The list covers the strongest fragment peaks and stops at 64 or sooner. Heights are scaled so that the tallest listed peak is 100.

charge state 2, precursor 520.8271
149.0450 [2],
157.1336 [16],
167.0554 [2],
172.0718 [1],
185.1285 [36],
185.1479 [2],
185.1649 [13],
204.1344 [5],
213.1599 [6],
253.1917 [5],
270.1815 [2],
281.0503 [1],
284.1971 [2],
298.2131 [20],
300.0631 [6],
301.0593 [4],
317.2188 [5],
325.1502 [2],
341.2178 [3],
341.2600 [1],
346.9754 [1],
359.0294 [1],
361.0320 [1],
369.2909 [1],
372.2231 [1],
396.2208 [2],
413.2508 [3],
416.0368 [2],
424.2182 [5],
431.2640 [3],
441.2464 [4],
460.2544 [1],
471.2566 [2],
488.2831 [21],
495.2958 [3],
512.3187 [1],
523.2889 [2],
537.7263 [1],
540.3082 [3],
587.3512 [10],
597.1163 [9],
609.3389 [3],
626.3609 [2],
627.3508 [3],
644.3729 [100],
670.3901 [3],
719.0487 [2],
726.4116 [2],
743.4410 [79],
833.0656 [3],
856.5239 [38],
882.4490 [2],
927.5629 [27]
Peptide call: IAIVGVGNLGK
Match confidence: near certain, 99%
Modified residues: none
Chemical formula: C47H85N13O13
Calculated monoisotopic mass: 1039.6390 Da
Intensity explained: 84%
Source protein: Redox-sensing transcriptional repressor Rex (rex, P60385)
Organism: Staphylococcus aureus
Fragment assignments: 157.1336 = a2, 172.0718 = internal GN, 185.1285 = b2, 185.1649 = internal IV-CO, 204.1344 = y2, 213.1599 = internal IV, 270.1815 = internal IVG, 284.1971 = internal AIV, 298.2131 = b3, 317.2188 = y3, 341.2178 = internal AIVG, 372.2231 = y8++, 413.2508 = y4-H2O, 431.2640 = y4, 471.2566 = y5-NH3, 488.2831 = y5, 512.3187 = precursor-NH3++, 587.3512 = y6, 627.3508 = y7-NH3, 644.3729 = y7, 726.4116 = y8-NH3, 743.4410 = y8, 856.5239 = y9, 927.5629 = y10

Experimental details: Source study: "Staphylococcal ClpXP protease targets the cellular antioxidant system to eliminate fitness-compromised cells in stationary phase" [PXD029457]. The sample derives from Staphylococcus aureus. Proteins were subjected to digestion with trypsin. Source instrument: Orbitrap Fusion Lumos.